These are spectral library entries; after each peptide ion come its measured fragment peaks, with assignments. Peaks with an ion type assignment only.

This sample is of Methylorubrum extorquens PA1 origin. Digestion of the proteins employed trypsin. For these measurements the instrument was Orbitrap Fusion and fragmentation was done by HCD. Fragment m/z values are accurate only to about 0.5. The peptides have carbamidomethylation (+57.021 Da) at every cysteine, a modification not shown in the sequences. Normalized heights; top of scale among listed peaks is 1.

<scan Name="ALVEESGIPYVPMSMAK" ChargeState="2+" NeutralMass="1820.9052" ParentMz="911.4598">
<peak_mz>147.20 185.23 413.30 611.36 664.36 665.31 686.30 763.48 799.49 1023.65 1024.65 1136.59 1193.70</peak_mz>
<intensity>0.108 0.171 0.079 0.111 0.734 0.092 0.249 0.134 0.120 1.000 0.135 0.074 0.088</intensity>
<ion>"y1" "b2" "b4" "b6-H2O" "y6" "y6 iso1" "b7" "y7" "b8" "y9" "y9 iso1" "y10" "y11"</ion>
</scan>
Certainty: confident

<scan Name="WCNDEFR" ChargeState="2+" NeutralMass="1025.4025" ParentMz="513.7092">
<peak_mz>120.18 157.15 175.11 322.21 347.23 451.27 504.66 566.27 663.30 680.33 840.52</peak_mz>
<intensity>0.118 0.177 0.451 0.251 0.122 0.199 1.000 0.158 0.218 0.528 0.310</intensity>
<ion>"F immonium" "y1-H2O" "y1" "y2" "b2" "y3" "precursor-H2O^2+" "y4" "y5-NH3" "y5" "y6"</ion>
</scan>
Certainty: confident